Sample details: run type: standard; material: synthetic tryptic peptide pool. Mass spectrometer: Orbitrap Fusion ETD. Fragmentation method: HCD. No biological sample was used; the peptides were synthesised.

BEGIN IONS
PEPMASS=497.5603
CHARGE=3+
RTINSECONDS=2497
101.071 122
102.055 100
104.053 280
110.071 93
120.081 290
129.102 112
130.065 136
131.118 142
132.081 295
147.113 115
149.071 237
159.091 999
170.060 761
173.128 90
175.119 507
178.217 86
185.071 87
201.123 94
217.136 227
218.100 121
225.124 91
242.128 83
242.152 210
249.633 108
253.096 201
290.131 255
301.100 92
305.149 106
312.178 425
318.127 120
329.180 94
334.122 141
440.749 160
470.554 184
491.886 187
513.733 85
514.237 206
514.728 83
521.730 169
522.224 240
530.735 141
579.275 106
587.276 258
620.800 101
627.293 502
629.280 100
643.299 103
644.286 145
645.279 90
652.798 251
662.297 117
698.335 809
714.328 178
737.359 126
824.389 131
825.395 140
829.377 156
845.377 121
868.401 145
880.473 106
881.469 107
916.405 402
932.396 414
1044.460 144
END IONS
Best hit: WMLQSM[Oxidation]AEWHR - 65%; alternatively WM[Oxidation]LQSMAEWHR - 30%
Observed mass: 1489.659 Da
Interpreted peaks under the best match:
immonium W	159.091
y(5)	698.335
y(1)	175.119
y(4)	627.293
y(2)	312.178
y(7)	932.396
immonium M	104.053
y(9)^2+	587.276
a(2)	290.131
y(10)^2+	652.798
y(8)-NH3^2+	522.224
LQ internal	242.152
p-NH3^3+	491.886
y(8)-H2O^2+	521.730
y(7)-CH4SO	868.401
y(10)-NH3^2+	644.286
y(8)^2+	530.735
immonium Q	101.071
y(6)	845.377
b(2)	318.127
y(3)^2+	249.633
y(4)-H2O^2+	305.149
y(10)-CH4SO^2+	620.800
b(5)-NH3	629.280
immonium E	102.055
LQS internal	329.180
immonium H	110.071